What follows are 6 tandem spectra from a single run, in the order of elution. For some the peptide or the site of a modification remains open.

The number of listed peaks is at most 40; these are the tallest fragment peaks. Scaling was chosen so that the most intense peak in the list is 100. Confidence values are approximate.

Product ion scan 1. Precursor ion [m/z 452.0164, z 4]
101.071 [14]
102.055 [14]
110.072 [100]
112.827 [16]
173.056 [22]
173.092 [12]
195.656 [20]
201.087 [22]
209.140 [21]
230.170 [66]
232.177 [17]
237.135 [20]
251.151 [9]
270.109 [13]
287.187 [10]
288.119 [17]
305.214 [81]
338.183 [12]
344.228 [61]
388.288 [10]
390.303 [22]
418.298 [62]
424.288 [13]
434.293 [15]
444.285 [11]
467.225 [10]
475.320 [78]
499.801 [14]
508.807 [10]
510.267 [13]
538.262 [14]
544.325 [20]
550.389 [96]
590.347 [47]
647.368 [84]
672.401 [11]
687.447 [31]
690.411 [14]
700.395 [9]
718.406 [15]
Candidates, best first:
1. [TMTpro]-LGDGAAESLHVK[TMTpro] - 0.99
Explained intensity: 82%
Annotation: imm E at 102.055, imm H at 110.072, internal-GD at 173.056, internal-AE-CO at 173.092, internal-AE at 201.087, internal-HV-CO at 209.140, internal-HV at 237.135, internal-LH at 251.151, internal-AES-H2O at 270.109, internal-AES at 288.119, tag ion at 305.214, internal-SLH at 338.183, y3++ at 344.228, a1+ at 390.303, b1+ at 418.298, y1-NH3+ at 434.293, y5++ at 444.285, internal-ESLH at 467.225, b2+ at 475.320, y6-H2O++ at 499.801, y6++ at 508.807, y7++ at 544.325, y2+ at 550.389, b3+ at 590.347, b4+ at 647.368, y3+ at 687.447, a5+ at 690.411, b5-H2O+ at 700.395, b5+ at 718.406

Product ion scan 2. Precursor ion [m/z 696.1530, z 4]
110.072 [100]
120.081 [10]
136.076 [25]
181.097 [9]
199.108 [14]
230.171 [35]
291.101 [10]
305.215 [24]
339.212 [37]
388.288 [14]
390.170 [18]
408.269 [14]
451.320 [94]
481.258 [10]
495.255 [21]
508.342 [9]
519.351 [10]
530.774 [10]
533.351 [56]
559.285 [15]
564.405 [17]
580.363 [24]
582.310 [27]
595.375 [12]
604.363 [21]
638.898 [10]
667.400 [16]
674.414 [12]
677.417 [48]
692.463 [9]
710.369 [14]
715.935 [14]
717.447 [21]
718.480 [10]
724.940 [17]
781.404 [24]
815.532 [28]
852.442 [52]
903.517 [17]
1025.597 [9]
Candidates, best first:
1. [TMTpro]-LTNK[TMTpro]PNATIEDLGEPEK[TMTpro] - 0.99
Explained intensity: 39%
Annotation: tag ion at 305.215, y3++ at 339.212, y1+ at 451.320, b2+ at 519.351, b4++ at 533.351, y2+ at 580.363, b6++ at 638.898, b7++ at 674.414, y3+ at 677.417, b8-H2O++ at 715.935, b8++ at 724.940, b11++ at 903.517
Probable co-eluting peptide: [TMTpro]-EFEAAHAGFEQLK[TMTpro], 3+, precursor 695.71. Ions: y2+ at 564.405, y3+ at 692.463, b3+ at 710.369, b4+ at 781.404, b5+ at 852.442, y6+ at 1025.597

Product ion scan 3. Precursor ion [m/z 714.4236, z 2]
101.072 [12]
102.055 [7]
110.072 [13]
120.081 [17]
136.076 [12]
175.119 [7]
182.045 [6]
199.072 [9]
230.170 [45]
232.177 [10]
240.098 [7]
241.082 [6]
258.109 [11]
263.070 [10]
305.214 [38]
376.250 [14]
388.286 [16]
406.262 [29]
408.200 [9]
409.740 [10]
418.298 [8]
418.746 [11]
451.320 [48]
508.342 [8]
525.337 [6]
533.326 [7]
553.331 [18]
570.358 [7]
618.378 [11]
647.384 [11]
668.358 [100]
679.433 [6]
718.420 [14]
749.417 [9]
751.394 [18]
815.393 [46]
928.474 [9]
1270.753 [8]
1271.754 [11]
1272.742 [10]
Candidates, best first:
1. [TMTpro]-ALEMIDK[TMTpro] - 0.80
2. [TMTpro]-ALEMLDK[TMTpro] - 0.10
Annotation, assuming the first: imm E at 102.055, tag ion at 305.214, b1+ at 376.250, y1+ at 451.320, b3+ at 618.378, y3+ at 679.433, b4+ at 749.417

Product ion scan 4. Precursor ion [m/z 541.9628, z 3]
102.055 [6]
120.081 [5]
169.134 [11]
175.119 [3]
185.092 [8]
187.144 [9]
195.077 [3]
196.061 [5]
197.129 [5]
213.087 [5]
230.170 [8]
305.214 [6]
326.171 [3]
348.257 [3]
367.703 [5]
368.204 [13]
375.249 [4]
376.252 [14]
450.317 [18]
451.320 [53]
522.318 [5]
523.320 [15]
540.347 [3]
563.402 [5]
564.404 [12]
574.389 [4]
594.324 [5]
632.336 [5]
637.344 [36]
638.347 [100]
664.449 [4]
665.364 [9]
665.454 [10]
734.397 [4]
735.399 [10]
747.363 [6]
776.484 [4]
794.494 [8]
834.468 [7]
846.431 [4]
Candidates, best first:
1. [TMTpro]-MGTAIVDSIQER - 0.90
Explained intensity: 10%
Annotation: imm E at 102.055, y1+ at 175.119, tag ion at 305.214, b3+ at 594.324, y5+ at 632.336, b4+ at 665.364, y6+ at 747.363, y7+ at 846.431

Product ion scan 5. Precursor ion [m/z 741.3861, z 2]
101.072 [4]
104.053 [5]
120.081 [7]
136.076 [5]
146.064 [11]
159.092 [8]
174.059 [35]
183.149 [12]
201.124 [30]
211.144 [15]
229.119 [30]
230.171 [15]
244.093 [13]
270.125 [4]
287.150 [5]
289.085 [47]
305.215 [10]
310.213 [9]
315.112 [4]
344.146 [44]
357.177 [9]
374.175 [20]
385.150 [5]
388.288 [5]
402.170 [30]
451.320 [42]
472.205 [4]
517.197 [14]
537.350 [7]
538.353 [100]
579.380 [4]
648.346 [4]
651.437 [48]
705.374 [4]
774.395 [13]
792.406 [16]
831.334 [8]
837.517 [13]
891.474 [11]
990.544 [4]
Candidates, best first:
1. [Acetyl]-MDLDQWISK[TMTpro] - 0.99
Explained intensity: 78%
Annotation: imm Q at 101.072, imm M at 104.053, a1+ at 146.064, imm W at 159.092, b1+ at 174.059, internal-IS at 201.124, internal-DL at 229.119, internal-DQ at 244.093, b2+ at 289.085, tag ion at 305.215, internal-DLD at 344.146, internal-LDQ at 357.177, a3+ at 374.175, b3+ at 402.170, y1+ at 451.320, internal-DLDQ at 472.205, b4+ at 517.197, y2+ at 538.353, y3+ at 651.437, b6+ at 831.334, y4+ at 837.517
Probable co-eluting peptide: [TMTpro]-LDDGSVVNMSVPIVLAIDDEQK[TMTpro], 4+, precursor 742.16. Ions: y2+ at 579.380, b4+ at 705.374, b5+ at 792.406, b6+ at 891.474, b7+ at 990.544

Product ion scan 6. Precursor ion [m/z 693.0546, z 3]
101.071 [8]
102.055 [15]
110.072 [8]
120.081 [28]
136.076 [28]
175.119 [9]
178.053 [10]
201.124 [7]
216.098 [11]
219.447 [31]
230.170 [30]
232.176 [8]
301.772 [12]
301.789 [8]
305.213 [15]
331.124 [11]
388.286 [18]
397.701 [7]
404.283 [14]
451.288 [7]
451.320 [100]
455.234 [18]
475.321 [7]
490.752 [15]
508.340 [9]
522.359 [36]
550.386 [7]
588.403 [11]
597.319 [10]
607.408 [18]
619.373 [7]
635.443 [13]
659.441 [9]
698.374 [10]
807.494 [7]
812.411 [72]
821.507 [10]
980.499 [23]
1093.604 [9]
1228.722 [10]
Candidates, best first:
1. [TMTpro]-YETNPALYGELAK[TMTpro] - 0.99
Explained intensity: 51%
Annotation: imm E at 102.055, imm Y at 136.076, internal-TN at 216.098, tag ion at 305.213, y1+ at 451.320, y2+ at 522.359, b2+ at 597.319, y3+ at 635.443, b3+ at 698.374, b4+ at 812.411, y5+ at 821.507, b6+ at 980.499, b7+ at 1093.604

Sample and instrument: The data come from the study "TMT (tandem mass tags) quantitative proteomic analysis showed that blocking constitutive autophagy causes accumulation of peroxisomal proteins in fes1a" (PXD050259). Sample organism: Arabidopsis thaliana. Recorded for this sample: material: seedlings; medium: MS solid medium. Proteins were subjected to digestion with trypsin. Instrument = Q Exactive HF; fragmentation = HCD.